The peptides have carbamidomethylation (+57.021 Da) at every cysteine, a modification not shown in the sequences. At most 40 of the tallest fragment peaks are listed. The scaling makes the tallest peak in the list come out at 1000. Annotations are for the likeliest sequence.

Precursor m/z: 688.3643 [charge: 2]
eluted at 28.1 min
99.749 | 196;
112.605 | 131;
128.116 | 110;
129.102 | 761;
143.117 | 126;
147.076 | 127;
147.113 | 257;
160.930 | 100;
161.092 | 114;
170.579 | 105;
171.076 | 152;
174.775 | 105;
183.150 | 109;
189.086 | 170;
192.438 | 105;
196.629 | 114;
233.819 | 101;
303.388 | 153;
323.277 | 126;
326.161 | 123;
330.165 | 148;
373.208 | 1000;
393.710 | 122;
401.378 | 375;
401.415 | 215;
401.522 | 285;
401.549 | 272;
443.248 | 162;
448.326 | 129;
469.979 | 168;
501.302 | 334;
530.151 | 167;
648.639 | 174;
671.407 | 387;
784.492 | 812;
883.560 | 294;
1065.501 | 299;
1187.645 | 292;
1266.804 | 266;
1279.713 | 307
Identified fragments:
147.11 y1 +K
373.21 y3 +PE
501.30 y4 +K
671.41 y6 +AV
784.49 y7 +L
883.56 y8 +V
1187.65 y11 +SGC
189.09 b2 +TS
129.10 y1-H2O
171.08 b2-H2O
161.09 a2
Potential peptides:
1. TSSGCVLAVKPEK	99%
Precursor mass error: -2.7 ppm
Backbone bonds with an ion: 7 of 12
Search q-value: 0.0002
From protein: Cysteine-rich with egf-like domains protein (A0A3Q0KQR3)
Neutral mass: 1374.714 Da
Order not fixed by the main ion series: T1-S2, S3-C5, A8-V9, P11-E12

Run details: The sample material stems from Schistosoma mansoni. The sample was digested using trypsin. Spectrometer: Q Exactive HF.